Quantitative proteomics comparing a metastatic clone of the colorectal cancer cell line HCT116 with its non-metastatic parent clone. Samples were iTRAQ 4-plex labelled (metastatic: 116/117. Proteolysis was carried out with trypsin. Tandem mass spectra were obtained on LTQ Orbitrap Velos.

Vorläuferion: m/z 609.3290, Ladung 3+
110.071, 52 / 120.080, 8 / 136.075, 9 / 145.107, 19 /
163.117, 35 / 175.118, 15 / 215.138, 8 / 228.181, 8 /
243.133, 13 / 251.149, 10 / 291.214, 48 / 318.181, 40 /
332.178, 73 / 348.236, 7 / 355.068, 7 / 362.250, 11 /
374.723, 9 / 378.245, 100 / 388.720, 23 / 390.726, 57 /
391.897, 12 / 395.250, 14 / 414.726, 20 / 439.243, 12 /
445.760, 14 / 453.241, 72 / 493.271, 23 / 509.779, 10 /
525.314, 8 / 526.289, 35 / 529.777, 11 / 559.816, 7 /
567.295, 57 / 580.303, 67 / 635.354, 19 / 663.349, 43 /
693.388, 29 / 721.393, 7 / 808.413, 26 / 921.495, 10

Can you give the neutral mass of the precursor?
The value is 1824.965 Da, the product of (m/z − 1.00728) and 3.

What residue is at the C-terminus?
K = lysine.

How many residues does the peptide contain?
13 amino acid residues.

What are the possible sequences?
(+144.10)-HLMHLELDISDSK(+144.10)
Estimated confidence: 99%

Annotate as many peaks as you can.
110.071 -> imm H, 145.107 -> cleaved tag, 215.138 -> LE-CO internal, 243.133 -> LE internal, 251.149 -> HL internal, 291.214 -> y1, 332.178 -> b4++, 378.245 -> y2, 388.720 -> b5++, 395.250 -> b2, 453.241 -> b6++, 493.271 -> y3, 509.779 -> b7++, 526.289 -> b3, 567.295 -> b8++, 580.303 -> y4, 635.354 -> a4, 663.349 -> b4, 693.388 -> y5, 808.413 -> y6, 921.495 -> y7

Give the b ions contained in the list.
b2, b3, b4, b5, b6, b7 and b8.

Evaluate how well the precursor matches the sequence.
Error in ppm: +0.2 (calculated m/z 609.3289).